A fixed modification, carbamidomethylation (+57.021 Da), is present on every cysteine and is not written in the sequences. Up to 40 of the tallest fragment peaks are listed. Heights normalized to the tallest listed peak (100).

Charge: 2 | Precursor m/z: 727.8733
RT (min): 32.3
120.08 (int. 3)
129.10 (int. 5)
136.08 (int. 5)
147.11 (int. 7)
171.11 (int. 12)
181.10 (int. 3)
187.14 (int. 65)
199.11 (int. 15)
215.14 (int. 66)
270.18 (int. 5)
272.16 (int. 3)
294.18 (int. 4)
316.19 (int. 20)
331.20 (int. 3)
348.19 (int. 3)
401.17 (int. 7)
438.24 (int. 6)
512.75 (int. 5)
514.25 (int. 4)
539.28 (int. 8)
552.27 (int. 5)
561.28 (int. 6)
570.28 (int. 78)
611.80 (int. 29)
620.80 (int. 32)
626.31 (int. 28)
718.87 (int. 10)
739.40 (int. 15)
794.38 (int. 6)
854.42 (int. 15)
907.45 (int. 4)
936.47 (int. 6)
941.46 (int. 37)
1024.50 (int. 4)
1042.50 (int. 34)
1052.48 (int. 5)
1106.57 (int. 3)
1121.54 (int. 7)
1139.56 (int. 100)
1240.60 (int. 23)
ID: TLTPTSDISTGSFK
Confidence: high, 99%
PTMs: none
Theoretical neutral mass: 1453.7300 Da
Precursor error: +1.4 ppm
Matched intensity: 93%
Bonds covered: 11 of 13
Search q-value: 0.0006
Precursor neutral mass: 1453.732 Da
Order not shown by the fragments: T1-L2, G11-S12
Peaks accounted for:
120.08: imm. F
129.10: y1-H2O
147.11: y1
171.11: internal TP-CO
181.10: internal TP-H2O
187.14: a2
199.11: internal TP
215.14: b2
294.18: y2
316.19: b3
401.17: internal PTSD
438.24: y4
512.75: y10-H2O^2
514.25: internal PTSDI
539.28: y5
561.28: y11-H2O^2
570.28: y11^2
611.80: y12-H2O^2
620.80: y12^2
626.31: y6
718.87: precursor-H2O^2
739.40: y7
854.42: y8
941.46: y9
1024.50: y10-H2O
1042.50: y10
1121.54: y11-H2O
1139.56: y11
1240.60: y12

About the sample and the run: Data were collected with HCD fragmentation on Orbitrap Fusion ETD. Origin: chemical peptide synthesis.